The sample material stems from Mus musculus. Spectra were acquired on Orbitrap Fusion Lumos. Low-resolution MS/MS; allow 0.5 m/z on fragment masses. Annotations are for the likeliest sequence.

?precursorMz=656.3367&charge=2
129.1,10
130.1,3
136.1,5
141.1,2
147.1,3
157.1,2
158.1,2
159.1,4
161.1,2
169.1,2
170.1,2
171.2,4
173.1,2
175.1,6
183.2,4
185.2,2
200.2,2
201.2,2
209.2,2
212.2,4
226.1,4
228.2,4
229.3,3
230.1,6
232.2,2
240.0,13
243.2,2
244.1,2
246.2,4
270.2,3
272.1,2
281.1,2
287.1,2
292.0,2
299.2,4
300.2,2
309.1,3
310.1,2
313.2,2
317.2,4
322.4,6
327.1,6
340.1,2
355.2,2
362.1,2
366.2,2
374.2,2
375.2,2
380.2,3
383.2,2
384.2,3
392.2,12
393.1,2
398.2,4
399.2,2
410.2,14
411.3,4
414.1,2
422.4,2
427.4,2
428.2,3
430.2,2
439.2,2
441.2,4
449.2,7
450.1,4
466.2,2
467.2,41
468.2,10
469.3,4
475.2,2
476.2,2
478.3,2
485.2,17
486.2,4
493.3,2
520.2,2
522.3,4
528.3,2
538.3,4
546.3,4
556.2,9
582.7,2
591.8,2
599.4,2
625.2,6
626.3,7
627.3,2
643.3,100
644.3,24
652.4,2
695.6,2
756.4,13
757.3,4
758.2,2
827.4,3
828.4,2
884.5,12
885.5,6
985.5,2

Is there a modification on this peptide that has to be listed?
Yes, the peptide carries ammonia loss on the N-terminus.

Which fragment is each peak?
175.1 (y1); 246.2 (y2); 374.2 (y3); 475.2 (y4); 546.3 (y5); 643.3 (y6); 756.4 (y7); 827.4 (y8); 884.5 (y9); 240.0 (b2); 327.1 (b3); 428.2 (b4); 485.2 (b5); 556.2 (b6); 228.2 (y2-H2O); 626.3 (y6-NH3); 309.1 (b3-H2O); 410.2 (b4-H2O); 467.2 (b5-H2O); 538.3 (b6-H2O); 212.2 (a2); 299.2 (a3); 411.3 (b4-H2O 13C); 486.2 (b5 13C); 627.3 (y6-NH3 13C); 644.3 (y6 13C); 757.3 (y7 13C); 828.4 (y8 13C); 885.5 (y9 13C)

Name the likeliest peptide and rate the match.
* [Ammonia-loss]-QQSTGAIPATQAR (prob. 99%)